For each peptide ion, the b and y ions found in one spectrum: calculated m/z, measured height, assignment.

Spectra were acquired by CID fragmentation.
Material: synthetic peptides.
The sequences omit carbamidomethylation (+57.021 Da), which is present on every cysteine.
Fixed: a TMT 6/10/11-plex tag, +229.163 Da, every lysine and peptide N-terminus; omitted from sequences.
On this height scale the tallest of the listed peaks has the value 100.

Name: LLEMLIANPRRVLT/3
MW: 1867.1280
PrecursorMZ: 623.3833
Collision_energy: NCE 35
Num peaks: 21
343.254 15 b_1
371.240 8 y_6²⁺
428.262 4 y_7²⁺
456.338 12 b_2
463.780 8 y_8²⁺
488.319 12 y_4
585.381 62 b_3
642.384 54 y_11²⁺
690.915 8 b_10²⁺
706.906 12 y_12²⁺
716.421 81 b_4
741.473 4 y_6
763.448 65 y_13²⁺
818.500 4 b_12²⁺
829.505 100 b_5
855.516 73 y_7
875.042 4 b_13²⁺
926.553 4 y_8
942.590 15 b_6
1013.627 8 b_7
1127.670 4 b_8

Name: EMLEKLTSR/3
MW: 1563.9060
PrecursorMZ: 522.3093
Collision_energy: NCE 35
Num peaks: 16
175.119 16 y_1
262.151 3 y_2
359.213 21 b_1
363.199 5 y_3
417.274 50 y_5²⁺
476.283 5 y_4
481.795 11 y_6²⁺
490.253 26 b_2
538.337 11 y_7²⁺
545.323 74 b_5²⁺
601.865 100 b_6²⁺
603.337 24 b_3
603.858 68 y_8²⁺
652.388 68 b_7²⁺
695.904 82 b_8²⁺
732.380 32 b_4

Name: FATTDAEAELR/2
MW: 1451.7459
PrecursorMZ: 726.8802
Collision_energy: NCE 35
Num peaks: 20
288.203 18 y_2
344.685 2 y_6²⁺
377.239 18 b_1
417.246 3 y_3
448.276 17 b_2
488.283 30 y_4
549.323 11 b_3
617.325 3 y_5
650.371 6 b_4
688.362 100 y_6
765.398 97 b_5
803.389 7 y_7
836.435 13 b_6
904.437 11 y_8
965.478 37 b_7
1005.485 22 y_9
1036.515 11 b_8
1076.522 29 y_10
1165.557 35 b_9
1278.641 15 b_10

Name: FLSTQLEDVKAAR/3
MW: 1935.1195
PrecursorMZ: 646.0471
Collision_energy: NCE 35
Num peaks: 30
246.156 2 y_2
317.193 5 y_3
337.729 3 y_4²⁺
377.239 21 b_1
387.263 100 y_5²⁺
444.777 47 y_6²⁺
490.323 22 b_2
509.298 26 y_7²⁺
565.840 7 y_8²⁺
577.355 17 b_3
629.869 9 y_9²⁺
674.451 7 y_4
678.402 8 b_4
680.393 16 y_10²⁺
723.909 58 y_11²⁺
773.519 16 y_5
780.451 46 y_12²⁺
806.461 27 b_5
810.474 34 b_10²⁺
845.993 33 b_11²⁺
881.511 63 b_12²⁺
888.546 12 y_6
919.545 12 b_6
1017.589 8 y_7
1048.588 17 b_7
1130.673 6 y_8
1163.615 53 b_8
1262.683 3 b_9
1359.779 1 y_10
1446.811 1 y_11